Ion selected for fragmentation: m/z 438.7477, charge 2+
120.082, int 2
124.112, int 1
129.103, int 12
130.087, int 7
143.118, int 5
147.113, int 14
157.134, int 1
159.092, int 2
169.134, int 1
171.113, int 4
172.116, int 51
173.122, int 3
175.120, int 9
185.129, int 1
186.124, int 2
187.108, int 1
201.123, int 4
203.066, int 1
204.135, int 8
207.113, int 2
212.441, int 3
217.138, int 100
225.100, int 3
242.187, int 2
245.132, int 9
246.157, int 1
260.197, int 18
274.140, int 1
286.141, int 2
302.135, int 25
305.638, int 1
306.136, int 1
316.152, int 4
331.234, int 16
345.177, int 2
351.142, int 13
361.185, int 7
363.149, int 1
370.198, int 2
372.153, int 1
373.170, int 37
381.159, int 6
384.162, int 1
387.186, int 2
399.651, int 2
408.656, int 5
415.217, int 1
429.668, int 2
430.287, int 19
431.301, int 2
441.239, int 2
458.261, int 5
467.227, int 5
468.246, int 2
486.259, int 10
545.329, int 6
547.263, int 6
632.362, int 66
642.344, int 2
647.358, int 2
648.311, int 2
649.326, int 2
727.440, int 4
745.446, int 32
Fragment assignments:
ion	m/z
y1 +K	147.113
y2 +L	260.197
y3 +A	331.234
y5 +DV	545.329
y6 +S	632.362
y7 +L	745.446
b2 +ML	245.132
y1-H2O	129.103
y1-NH3	130.087
y2-H2O	242.187
y7-H2O	727.440
a2	217.138
int VA-CO	143.118
int AL-CO	157.134
int VA	171.113
int AL	185.129
int LS	201.123
int SD	203.066
int DVA	286.141
int SDV	302.135
int LSD	316.152
int SDVA	373.170
int LSDV	415.217
Match: MLSDVALK
Conf.: confident
Other contenders: -
Modified residues: none
Precursor error: +2.5 ppm
Explained intensity: 65%
Bond coverage: 6 of 7
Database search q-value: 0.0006
Protein match: Urease subunit gamma 2 (ureA2, Q57CF0)
Precursor neutral mass: 875.481 Da

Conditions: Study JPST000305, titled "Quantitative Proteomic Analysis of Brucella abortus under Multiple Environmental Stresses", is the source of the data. Organism(s): Brucella abortus. Sample conditions: strain: 104-M; material: cells. The proteins were cleaved with trypsin. Data were collected on Q Exactive.